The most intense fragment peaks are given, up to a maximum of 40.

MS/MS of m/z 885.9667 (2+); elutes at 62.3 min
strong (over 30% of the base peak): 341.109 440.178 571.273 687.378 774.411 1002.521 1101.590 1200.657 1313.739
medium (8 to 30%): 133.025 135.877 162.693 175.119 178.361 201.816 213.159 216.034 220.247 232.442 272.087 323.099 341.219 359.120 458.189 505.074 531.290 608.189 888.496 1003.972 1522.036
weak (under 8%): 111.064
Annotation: 175.119 = y1 | 531.290 = y4 | 687.378 = y6 | 774.411 = y7 | 1002.521 = y9 | 1101.590 = y10 | 1200.657 = y11 | 1313.739 = y12 | 272.087 = b2 | 359.120 = b3 | 458.189 = b4 | 571.273 = b5 | 341.109 = b3-H2O | 440.178 = b4-H2O | 213.159 = internal VL
Matches:
- (ac)-DNSVLVVDLSGVLNER | very likely
Modified residues: acetylation on the N-terminus | Elemental formula: C75H127N21O28 | Theoretical neutral mass: 1769.9159 Da | Error: +1.6 ppm | Backbone bonds with an ion: 10 of 15 | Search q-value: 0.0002 | Precursor neutral mass: 1769.919 Da

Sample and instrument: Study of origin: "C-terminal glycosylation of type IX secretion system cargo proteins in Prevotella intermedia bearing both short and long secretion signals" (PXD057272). Organism: Prevotella intermedia ATCC 25611 = DSM 20706. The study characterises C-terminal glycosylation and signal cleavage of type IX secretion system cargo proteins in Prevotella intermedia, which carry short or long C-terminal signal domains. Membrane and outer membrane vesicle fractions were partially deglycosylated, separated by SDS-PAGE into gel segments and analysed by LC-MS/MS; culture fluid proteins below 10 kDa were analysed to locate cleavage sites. The sample: strain: ATCC 25611; medium: brain-heart infusion and tryptic soy broth with hemin, vitamin K and cysteine; time: 24 h growth. Cleaved with trypsin. What were the spectra measured on? Orbitrap Fusion Lumos.